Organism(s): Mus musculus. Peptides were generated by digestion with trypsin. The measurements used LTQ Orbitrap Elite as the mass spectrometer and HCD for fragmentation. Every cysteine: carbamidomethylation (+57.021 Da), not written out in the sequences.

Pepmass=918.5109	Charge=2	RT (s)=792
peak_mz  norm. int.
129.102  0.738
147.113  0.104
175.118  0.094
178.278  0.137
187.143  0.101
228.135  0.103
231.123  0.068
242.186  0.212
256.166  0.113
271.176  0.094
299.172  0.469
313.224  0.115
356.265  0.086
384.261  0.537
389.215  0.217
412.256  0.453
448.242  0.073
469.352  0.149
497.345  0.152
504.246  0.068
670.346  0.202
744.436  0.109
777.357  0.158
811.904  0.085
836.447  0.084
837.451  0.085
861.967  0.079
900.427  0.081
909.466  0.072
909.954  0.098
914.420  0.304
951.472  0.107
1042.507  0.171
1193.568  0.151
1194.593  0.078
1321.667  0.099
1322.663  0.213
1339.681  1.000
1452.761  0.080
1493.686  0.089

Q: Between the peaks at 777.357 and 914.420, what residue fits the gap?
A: The difference is 137.063, which corresponds to histidine (H), residue mass 137.059.

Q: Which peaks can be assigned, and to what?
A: 129.102 [y1-H2O], 147.113 [y1], 242.186 [b2], 256.166 [int. AAI], 271.176 [int. KAA], 313.224 [b3], 356.265 [a4], 384.261 [b4], 389.215 [y4], 469.352 [a5], 497.345 [b5], 504.246 [y5], 670.346 [y12 2+], 777.357 [y7], 836.447 [b16-H2O 2+], 861.967 [y16 2+], 914.420 [y8], 1042.507 [y9], 1321.667 [y12-H2O], 1322.663 [y12-NH3], 1339.681 [y12], 1452.761 [y13]

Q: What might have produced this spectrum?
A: IKAAIPSIKHCLDNGAK
Confidence in the match: 0.99